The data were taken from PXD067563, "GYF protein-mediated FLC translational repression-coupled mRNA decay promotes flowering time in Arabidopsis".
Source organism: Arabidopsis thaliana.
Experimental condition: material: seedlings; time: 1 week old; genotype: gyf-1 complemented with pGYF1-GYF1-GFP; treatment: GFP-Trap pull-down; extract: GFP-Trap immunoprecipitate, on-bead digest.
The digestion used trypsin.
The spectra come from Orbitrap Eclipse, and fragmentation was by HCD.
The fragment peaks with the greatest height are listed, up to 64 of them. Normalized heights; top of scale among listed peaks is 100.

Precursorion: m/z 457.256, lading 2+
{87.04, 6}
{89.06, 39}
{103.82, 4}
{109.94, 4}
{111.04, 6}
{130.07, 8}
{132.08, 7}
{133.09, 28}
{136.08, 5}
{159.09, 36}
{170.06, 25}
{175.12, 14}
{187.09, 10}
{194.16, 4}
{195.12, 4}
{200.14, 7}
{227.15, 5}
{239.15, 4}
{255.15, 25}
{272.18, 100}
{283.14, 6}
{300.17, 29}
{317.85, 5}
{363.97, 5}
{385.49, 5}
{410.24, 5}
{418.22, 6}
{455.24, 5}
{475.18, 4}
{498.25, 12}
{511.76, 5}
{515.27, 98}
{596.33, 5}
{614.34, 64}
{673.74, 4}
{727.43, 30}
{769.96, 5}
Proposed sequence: WIVPGWR
Confidence: toss-up
Other possibilities: WLVPGWR, toss-up
Peak labels, assuming the first:
| m/z | ion |
|---|---|
| 175.12 | y1 |
| 418.22 | y3 |
| 515.27 | y4 |
| 614.34 | y5 |
| 727.43 | y6 |
| 300.17 | b2 |
| 498.25 | y4-17 |
| 272.18 | a2 |
| 159.09 | Imm-W |